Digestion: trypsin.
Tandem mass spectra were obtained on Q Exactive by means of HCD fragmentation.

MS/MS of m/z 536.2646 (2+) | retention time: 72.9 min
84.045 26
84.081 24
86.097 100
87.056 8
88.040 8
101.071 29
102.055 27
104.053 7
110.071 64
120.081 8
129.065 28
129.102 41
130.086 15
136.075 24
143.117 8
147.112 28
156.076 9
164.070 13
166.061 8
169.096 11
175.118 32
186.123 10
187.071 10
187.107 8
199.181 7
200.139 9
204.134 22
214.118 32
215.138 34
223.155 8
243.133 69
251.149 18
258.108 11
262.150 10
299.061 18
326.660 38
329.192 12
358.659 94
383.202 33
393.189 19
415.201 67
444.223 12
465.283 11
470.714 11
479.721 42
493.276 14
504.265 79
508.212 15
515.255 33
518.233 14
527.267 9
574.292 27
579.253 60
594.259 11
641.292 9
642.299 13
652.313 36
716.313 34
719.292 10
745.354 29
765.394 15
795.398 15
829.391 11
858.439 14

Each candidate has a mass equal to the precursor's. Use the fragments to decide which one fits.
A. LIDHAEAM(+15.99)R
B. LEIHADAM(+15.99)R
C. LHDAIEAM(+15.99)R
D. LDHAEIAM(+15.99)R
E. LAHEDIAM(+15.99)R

B, namely LEIHADAM(+15.99)R.

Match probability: 99%
Annotated peaks: immonium L/I at 86.097, y6 2+ at 358.659, prec-CH4SO 2+ at 504.265, b2 at 243.133, y7 2+ at 415.201, immonium H at 110.071, y5 at 579.253, y8 2+ at 479.721, y6-CH4SO 2+ at 326.660, y6-CH4SO at 652.313, a2 at 215.138, y6 at 716.313, y5-CH4SO at 515.255, y7-CH4SO 2+ at 383.202, y1 at 175.118, immonium E at 102.055, immonium E-H2O at 84.045, y3 at 393.189, internal IH at 251.149, y4 at 508.212, y7-CH4SO at 765.394, b4 at 493.276, y3-CH4SO at 329.192, internal ADA at 258.108, y8-H2O 2+ at 470.714, a4 at 465.283, y7 at 829.391, internal AD at 187.071, internal IH-CO at 223.155, immonium D at 88.040, immonium M at 104.053